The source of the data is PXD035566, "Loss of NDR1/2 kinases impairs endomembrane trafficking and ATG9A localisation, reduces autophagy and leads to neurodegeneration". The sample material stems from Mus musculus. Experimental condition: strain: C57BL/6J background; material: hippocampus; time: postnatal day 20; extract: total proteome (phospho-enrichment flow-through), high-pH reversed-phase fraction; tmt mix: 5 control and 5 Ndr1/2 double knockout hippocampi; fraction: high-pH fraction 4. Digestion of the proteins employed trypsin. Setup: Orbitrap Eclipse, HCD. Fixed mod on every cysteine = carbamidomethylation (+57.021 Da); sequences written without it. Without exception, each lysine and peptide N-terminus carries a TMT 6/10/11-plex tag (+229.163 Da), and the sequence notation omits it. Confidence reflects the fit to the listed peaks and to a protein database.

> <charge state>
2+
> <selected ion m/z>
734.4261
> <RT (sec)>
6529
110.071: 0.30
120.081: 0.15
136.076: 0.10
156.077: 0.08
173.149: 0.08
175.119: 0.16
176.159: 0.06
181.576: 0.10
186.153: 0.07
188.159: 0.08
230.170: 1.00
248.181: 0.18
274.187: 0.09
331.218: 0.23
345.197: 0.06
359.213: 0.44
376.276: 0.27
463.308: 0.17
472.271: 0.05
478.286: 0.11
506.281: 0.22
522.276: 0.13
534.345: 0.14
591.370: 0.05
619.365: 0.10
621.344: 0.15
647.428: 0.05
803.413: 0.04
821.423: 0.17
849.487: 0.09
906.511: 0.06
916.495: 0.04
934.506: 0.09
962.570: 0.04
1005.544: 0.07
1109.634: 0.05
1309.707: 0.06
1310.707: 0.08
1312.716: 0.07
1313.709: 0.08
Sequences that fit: {"EFLDSLASK": 0.99}
Formula: C61[13C]8H112N12[15N]2O20 | Precursor mass error: -0.7 ppm | Neutral mass: 1466.838 Da
Fragment annotation: 376.276: y1, 463.308: y2, 534.345: y3, 647.428: y4, 849.487: y6, 962.570: y7, 1109.634: y8, 359.213: b1, 506.281: b2, 619.365: b3, 821.423: b5, 934.506: b6, 1005.544: b7, 803.413: b5-H2O, 916.495: b6-H2O, 331.218: a1, 478.286: a2, 591.370: a3, 906.511: a6, 120.081: F immonium, 230.170: cleaved tag